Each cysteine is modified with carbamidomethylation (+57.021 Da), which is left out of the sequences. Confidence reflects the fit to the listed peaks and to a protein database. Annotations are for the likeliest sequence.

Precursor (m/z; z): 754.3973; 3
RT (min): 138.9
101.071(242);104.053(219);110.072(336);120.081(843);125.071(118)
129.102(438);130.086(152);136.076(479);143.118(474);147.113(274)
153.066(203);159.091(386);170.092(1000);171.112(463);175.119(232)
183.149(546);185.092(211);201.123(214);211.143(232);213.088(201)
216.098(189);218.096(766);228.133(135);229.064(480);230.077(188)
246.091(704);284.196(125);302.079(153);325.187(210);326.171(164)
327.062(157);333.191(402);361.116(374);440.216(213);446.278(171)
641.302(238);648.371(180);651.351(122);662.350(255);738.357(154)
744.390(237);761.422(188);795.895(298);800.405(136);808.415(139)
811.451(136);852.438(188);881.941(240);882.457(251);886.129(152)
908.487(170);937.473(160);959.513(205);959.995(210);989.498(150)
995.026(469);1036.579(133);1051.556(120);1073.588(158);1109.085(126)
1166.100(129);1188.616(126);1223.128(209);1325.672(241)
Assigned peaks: y1 = 175.119 | y9 = 1073.588 | y10 = 1188.616 | y11(2+) = 651.351 | y13(2+) = 744.390 | y14(2+) = 808.415 | y15(2+) = 881.941 | y17(2+) = 989.498 | b2 = 171.112 | b3 = 284.196 | y16-NH3(2+) = 937.473 | a2 = 143.118 | Imm-Q = 101.071 | Imm-F = 120.081
Best match: AVLSQFQADLDNLEKEITAR, probability 90%
Chemical formula: C98H161N27O34
Theoretical neutral mass: 2260.1699 Da
Mass error: +0.1 ppm
Bonds covered: 9 of 19
From protein: Polyunsaturated fatty acid lipoxygenase ALOX12 (Alox12, P39655)
Protein's organism: Mus musculus
Observed mass: 2260.170 Da
Likely interfering peptide: NMDPLNDNIATLLHQSSDKFVSELWK, 4+, precursor 754.63. Ions: y1 = 147.113 | b2 = 246.091 | y2 = 333.191 | b3 = 361.116 | y3 = 446.278 | y5 = 662.350 | y6 = 761.422 | y7 = 908.487 | y8 = 1036.579 | y11 = 1325.672

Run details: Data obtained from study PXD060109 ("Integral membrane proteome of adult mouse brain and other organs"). Species: Mus musculus. Conditions of this sample: genotype: wild type; material: spleen; extract: integral membrane fraction (carbonate-extracted); time: adult. Proteolytic enzyme: trypsin.